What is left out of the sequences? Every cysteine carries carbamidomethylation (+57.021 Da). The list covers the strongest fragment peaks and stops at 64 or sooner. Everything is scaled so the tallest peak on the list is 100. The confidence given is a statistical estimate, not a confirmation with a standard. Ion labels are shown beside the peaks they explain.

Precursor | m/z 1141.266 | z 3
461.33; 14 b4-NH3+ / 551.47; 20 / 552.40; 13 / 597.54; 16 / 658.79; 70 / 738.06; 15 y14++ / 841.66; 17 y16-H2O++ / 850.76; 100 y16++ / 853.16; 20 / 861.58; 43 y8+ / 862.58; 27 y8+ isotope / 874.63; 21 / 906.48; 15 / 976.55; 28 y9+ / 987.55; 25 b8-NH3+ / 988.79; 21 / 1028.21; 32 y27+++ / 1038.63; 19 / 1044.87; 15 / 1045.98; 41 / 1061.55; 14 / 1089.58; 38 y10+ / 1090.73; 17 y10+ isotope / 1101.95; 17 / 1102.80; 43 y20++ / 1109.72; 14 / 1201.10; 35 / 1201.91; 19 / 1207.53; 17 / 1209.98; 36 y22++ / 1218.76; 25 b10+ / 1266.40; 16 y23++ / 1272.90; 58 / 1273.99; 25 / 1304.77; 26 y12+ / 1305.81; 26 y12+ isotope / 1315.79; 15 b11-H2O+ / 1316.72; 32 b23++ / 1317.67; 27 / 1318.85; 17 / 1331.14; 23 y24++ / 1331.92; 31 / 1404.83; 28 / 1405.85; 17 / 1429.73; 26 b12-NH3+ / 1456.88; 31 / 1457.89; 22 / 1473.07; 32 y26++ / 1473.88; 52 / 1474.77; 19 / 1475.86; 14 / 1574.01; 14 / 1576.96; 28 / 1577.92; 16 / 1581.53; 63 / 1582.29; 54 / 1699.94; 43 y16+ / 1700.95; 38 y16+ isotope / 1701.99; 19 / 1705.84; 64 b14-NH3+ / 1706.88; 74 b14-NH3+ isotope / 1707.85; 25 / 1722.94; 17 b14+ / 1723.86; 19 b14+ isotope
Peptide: QLVHHFEIDVDIFEPQGISKLDAQASFLPK
Assignment confidence: 99%
Also possible: n/a
Explained intensity: 49%
Source protein: Inter-alpha-trypsin inhibitor heavy chain H1 (ITIH1, P19827)
Position in protein: 185-214
Observed mass: 3420.776 Da

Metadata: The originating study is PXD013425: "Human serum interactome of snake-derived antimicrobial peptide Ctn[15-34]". The sample material stems from Homo sapiens. Digestion protease: trypsin. Fragmentation was carried out by CID, with LTQ Orbitrap Velos as the instrument. MS2 resolution: low (0.5 m/z tolerance).